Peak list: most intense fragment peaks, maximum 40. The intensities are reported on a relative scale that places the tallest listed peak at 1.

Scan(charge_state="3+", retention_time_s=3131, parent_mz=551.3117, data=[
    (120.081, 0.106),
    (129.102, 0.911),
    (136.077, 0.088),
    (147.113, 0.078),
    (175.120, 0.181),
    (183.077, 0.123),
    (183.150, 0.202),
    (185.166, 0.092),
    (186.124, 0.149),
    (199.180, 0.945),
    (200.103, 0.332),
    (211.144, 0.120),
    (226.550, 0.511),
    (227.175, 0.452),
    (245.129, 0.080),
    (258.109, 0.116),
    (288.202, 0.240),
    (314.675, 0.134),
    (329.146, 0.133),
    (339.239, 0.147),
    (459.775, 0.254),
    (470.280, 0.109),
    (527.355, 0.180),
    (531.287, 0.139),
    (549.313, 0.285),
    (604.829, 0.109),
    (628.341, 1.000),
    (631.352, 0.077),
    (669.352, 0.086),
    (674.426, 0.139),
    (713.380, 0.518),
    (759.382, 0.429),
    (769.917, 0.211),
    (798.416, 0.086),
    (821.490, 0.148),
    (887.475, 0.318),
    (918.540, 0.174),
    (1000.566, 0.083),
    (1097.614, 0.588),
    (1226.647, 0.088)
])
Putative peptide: LLAQEPIKMPGGEIR
Estimated confidence: 0.99
Competing matches: none
Modified residues: none | Chemical formula: C73H126N20O21S | Calculated monoisotopic mass: 1650.9127 Da | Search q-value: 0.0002 | Neutral mass: 1650.913 Da | Residues the ladder does not order: A3-Q4, G11-E13
Labelled peaks: 175.120 = y1, 183.150 = int. PI-CO, 199.180 = a2, 200.103 = int. AQ, 211.144 = int. PI, 227.175 = b2, 258.109 = int. QE, 288.202 = y2, 314.675 = y6^2, 329.146 = int. AQE, 339.239 = int. PIK, 470.280 = int. PIKM, 531.287 = y5, 549.313 = y10^2, 604.829 = y11-H2O^2, 628.341 = y6, 669.352 = y12-NH3^2, 713.380 = y13^2, 759.382 = y7, 769.917 = y14^2, 887.475 = y8, 1000.566 = y9, 1097.614 = y10, 1226.647 = y11

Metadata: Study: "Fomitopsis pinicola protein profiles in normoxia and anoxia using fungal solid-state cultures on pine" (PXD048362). Sample from Fomitopsis pinicola. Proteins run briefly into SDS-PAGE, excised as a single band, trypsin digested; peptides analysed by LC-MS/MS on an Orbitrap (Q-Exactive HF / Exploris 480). The enzyme used for digestion was trypsin. Acquisition was done on Orbitrap Exploris 480.